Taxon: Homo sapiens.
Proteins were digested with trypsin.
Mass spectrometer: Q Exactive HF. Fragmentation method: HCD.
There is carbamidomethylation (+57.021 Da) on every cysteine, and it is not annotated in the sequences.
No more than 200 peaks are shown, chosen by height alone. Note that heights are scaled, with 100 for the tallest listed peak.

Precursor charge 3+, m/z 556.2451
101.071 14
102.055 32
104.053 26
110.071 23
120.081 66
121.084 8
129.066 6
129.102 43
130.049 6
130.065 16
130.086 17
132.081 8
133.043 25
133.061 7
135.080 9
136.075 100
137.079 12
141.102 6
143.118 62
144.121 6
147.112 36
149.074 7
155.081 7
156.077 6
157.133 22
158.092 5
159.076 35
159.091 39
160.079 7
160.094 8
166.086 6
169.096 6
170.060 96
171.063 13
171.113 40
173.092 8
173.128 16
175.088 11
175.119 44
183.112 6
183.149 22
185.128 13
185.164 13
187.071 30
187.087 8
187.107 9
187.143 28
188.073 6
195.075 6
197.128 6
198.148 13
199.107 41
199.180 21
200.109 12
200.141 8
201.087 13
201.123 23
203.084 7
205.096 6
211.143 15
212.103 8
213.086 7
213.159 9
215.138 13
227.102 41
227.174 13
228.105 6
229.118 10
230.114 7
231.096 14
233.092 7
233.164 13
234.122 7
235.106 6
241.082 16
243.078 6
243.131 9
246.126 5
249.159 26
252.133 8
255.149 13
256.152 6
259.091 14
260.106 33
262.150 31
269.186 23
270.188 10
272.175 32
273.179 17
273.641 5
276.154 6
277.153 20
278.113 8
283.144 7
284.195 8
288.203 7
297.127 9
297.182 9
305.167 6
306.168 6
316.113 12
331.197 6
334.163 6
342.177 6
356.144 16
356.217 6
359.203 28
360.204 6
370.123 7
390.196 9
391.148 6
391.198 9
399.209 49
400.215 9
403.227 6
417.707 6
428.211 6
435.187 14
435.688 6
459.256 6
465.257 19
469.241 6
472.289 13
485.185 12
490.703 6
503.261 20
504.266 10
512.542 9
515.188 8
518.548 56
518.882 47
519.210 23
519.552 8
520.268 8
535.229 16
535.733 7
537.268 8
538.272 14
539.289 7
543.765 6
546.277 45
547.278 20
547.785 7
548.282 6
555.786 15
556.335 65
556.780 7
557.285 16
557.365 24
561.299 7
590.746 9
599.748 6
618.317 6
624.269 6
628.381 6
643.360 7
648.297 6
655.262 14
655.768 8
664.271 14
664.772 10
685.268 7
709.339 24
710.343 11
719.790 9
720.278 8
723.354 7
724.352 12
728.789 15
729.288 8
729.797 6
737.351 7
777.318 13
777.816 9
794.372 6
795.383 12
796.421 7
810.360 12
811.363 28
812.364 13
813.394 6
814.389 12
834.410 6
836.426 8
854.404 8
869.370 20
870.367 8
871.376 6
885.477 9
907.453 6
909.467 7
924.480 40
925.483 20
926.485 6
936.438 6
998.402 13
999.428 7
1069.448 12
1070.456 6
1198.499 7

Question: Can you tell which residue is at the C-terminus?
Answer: The residue is arginine (R).

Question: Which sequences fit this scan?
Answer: LPEEEAECYFHSR
Estimated probability: 99%
Not ruled out: none close

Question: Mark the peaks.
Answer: 102.055 immonium E | 110.071 immonium H | 120.081 immonium F | 121.084 immonium F iso1 | 133.043 immonium C(cam) | 136.075 immonium Y | 137.079 immonium Y iso1 | 158.092 y1-NH3 | 175.119 y1 | 183.149 a2 | 211.143 b2 | 262.150 y2 | 273.641 y4++ | 356.144 internal PEE | 399.209 y3 | 400.215 y3 iso1 | 435.187 y6++ | 435.688 y6++ iso1 | 485.185 internal PEEE | 490.703 y7-H2O++ | 518.548 y12+++ | 518.882 y12+++ iso1 | 535.229 y8++ | 535.733 y8++ iso1 | 546.277 y4 | 547.278 y4 iso1 | 548.282 y4 iso2 | 590.746 y9-H2O++ | 599.748 y9++ | 655.262 y10-H2O++ | 655.768 y10-H2O++ iso1 | 664.271 y10++ | 664.772 y10++ iso1 | 685.268 internal PEEEAE | 709.339 y5 | 710.343 y5 iso1 | 719.790 y11-H2O++ | 720.278 y11-NH3++ | 728.789 y11++ | 729.288 y11++ iso1 | 777.318 y12++ | 777.816 y12++ iso1 | 869.370 y6 | 870.367 y6 iso1 | 871.376 y6 iso2 | 1069.448 y8 | 1070.456 y8 iso1 | 1198.499 y9